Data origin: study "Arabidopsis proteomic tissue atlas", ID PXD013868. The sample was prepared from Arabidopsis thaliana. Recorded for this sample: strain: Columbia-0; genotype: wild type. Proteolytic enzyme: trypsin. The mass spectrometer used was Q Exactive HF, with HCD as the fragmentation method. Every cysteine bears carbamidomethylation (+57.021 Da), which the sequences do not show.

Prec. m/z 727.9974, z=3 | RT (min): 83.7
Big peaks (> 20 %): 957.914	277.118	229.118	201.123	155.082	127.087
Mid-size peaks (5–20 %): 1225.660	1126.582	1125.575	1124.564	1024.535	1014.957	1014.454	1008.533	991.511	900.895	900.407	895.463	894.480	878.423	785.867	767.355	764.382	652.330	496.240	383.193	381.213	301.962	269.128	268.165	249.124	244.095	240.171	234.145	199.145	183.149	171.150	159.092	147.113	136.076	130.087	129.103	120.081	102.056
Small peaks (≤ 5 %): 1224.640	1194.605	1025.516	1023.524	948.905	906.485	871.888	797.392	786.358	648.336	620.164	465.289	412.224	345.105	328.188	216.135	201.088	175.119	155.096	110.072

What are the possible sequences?
GPIN(+0.98)GGDCDTWLKDGVDFSK (confidence 0.99)

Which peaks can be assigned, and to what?
120.081: immonium F | 127.087: a2 | 129.103: y1-H2O | 130.087: y1-NH3 | 147.113: y1 | 155.082: b2 | 159.092: immonium W | 201.123: int. IN(+0.98)-CO | 216.135: y2-H2O | 229.118: int. IN(+0.98) | 234.145: y2 | 240.171: a3 | 268.165: b3 | 345.105: int. N(+0.98)GGD | 381.213: y3 | 383.193: b4 | 496.240: y4 | 648.336: y11++ | 652.330: y6 | 767.355: y7 | 785.867: y13++ | 871.888: y15++ | 878.423: y8-NH3 | 900.407: y16++ | 948.905: y17-H2O++ | 957.914: y17++ | 991.511: y9-NH3 | 1008.533: y9 | 1014.454: y18++ | 1014.957: y18++ isotope | 1194.605: y10

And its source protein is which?
Probable carboxylesterase 8 (CXE8, O64640), residues 135 to 154.

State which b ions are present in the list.
b2, b3 and b4.

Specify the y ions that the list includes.
y1, y2, y3, y4, y6, y7, y9, y10, y11, y13, y15, y16, y17 and y18.

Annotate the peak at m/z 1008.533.
Ion: y9. m/z: 1008.533. Corresponds to the last 9 residues (LKDGVDFSK), charge 1+.